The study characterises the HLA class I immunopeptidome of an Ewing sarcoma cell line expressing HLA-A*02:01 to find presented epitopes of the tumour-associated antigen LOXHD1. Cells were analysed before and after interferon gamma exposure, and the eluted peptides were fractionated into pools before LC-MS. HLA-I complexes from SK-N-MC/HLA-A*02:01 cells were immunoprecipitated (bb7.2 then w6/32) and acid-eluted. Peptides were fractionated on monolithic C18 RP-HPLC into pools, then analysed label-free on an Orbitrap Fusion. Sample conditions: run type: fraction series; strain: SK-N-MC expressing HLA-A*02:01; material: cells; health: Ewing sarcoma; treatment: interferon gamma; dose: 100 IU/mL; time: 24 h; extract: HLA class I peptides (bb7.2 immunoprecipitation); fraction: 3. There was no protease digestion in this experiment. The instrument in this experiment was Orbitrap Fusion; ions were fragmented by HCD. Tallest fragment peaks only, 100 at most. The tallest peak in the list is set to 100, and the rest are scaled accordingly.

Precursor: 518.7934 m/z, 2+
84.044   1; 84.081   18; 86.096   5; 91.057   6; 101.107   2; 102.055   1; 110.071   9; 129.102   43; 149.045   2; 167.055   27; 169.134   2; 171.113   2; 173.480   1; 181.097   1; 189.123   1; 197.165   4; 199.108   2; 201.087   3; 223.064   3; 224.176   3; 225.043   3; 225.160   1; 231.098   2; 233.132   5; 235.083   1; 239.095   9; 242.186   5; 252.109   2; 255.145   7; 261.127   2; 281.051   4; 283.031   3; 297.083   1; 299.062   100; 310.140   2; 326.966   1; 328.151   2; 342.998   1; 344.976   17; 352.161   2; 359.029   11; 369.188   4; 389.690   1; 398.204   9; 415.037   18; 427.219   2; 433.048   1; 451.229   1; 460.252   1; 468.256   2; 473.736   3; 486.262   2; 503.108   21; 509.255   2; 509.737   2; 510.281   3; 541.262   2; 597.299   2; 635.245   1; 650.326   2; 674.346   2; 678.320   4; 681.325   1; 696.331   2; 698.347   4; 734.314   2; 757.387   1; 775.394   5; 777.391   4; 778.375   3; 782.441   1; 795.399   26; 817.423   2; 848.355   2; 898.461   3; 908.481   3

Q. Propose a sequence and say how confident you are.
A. KLPTEVNHV
Confidence in the match: confident
Alternatives: none found

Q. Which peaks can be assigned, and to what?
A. y2 255.145; y3 369.188; y4 468.256; y5 597.299; y6 698.347; y7 795.399; y7^2 398.204; y8 908.481; b2 242.186; b7 782.441; b8^2 460.252; y3-NH3 352.161; y4-NH3 451.229; y6-NH3 681.325; y7-H2O 777.391; y7-NH3 778.375; y7-NH3^2 389.690; b2-H2O 224.176; b2-NH3 225.160; a1 101.107; precursor-NH3^2 510.281; internal PTE-H2O 310.140; internal PTE 328.151; internal PTEV 427.219; internal PTEVN 541.262; internal PTEVNH 678.320; imm. E-H2O 84.044; imm. K-NH3 84.081; imm. L/I 86.096; imm. E 102.055; imm. H 110.071

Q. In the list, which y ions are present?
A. y2, y3, y4, y5, y6, y7 and y8.

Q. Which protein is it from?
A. Msx2-interacting protein (SPEN, Q96T58), residues 2993 to 3001.

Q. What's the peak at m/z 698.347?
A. m/z 698.347: y6, the last 6 residues (TEVNHV), charge 1+.

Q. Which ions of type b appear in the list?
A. b2, b7 and b8.